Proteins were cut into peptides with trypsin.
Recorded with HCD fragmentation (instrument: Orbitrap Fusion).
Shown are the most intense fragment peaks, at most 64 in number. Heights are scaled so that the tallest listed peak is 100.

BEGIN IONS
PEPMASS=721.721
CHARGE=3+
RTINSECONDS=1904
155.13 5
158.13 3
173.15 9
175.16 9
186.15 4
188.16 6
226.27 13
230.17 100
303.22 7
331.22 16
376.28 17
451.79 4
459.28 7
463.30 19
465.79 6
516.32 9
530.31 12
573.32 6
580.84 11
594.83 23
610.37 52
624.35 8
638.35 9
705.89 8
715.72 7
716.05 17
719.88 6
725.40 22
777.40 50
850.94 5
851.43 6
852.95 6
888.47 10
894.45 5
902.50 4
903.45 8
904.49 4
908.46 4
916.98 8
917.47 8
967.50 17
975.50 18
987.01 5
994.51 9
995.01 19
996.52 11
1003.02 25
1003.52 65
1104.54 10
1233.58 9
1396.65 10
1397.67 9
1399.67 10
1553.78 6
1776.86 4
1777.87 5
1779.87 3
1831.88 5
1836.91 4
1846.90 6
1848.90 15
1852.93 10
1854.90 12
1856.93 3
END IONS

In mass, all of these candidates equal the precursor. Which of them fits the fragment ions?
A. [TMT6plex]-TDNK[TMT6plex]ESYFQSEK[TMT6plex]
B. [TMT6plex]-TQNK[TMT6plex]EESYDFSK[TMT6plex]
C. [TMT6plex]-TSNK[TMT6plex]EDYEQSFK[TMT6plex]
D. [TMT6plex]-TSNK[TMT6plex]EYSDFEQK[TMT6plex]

The answer is B, [TMT6plex]-TQNK[TMT6plex]EESYDFSK[TMT6plex].

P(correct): 0.99
Explained peaks:
- cleaved tag, 230.17
- a(1), 303.22
- b(1), 331.22
- y(1), 376.28
- b(2), 459.28
- y(2), 463.30
- b(4)(2+), 465.79
- b(5)(2+), 530.31
- b(3), 573.32
- b(6)(2+), 594.83
- y(3), 610.37
- b(7)(2+), 638.35
- p-H2O(3+), 715.72
- p-NH3(3+), 716.05
- b(8)(2+), 719.88
- y(4), 725.40
- b(9)(2+), 777.40
- b(10)(2+), 850.94
- b(10)(2+) iso1, 851.43
- y(10)(2+), 852.95
- y(5), 888.47
- b(11)(2+), 894.45
- y(11)-NH3(2+), 908.46
- y(11)(2+), 916.98
- y(6), 975.50
- y(7), 1104.54
- y(8), 1233.58
- b(9), 1553.78